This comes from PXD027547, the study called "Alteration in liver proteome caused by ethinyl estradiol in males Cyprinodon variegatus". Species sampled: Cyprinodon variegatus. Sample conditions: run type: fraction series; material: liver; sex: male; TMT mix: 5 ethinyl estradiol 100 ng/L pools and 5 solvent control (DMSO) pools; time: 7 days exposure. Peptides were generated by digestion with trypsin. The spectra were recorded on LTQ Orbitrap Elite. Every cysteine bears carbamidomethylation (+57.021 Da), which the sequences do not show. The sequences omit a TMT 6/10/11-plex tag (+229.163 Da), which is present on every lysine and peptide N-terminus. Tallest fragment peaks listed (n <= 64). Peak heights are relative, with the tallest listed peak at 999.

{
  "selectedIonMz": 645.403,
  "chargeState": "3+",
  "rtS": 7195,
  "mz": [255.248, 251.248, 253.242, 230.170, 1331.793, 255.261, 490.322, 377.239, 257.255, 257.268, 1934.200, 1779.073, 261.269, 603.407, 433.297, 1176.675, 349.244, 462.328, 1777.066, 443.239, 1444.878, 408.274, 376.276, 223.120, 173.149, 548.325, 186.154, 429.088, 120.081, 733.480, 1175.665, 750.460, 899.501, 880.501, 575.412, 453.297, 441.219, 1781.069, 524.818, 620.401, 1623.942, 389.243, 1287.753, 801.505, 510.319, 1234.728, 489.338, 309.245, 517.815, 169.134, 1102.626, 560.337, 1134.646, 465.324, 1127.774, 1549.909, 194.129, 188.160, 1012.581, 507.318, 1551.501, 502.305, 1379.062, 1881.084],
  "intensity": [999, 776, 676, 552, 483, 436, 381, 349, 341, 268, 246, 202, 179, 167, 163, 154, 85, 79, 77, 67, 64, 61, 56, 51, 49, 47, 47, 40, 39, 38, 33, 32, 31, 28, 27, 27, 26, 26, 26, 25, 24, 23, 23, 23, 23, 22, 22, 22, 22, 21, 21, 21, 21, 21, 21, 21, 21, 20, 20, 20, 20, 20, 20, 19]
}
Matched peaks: 120.08 imm F; 230.17 whole tag; 349.24 a1; 376.28 y1; 377.24 b1; 433.30 y2; 453.30 y4++; 462.33 a2; 490.32 b2; 517.82 y5++; 548.33 y3; 575.41 a3; 603.41 b3; 801.51 b5; 899.50 internal-PTVEKD; 1331.79 y8; 1444.88 y9; 1934.20 precursor
Top candidate: FIIPTVEKDGK - confident
Modified residues: only the fixed ones
Bonds covered: 9 of 10
Protein's organism: Cyprinodon variegatus
Neutral mass: 1933.187 Da
Residues the ladder does not order: P4-T5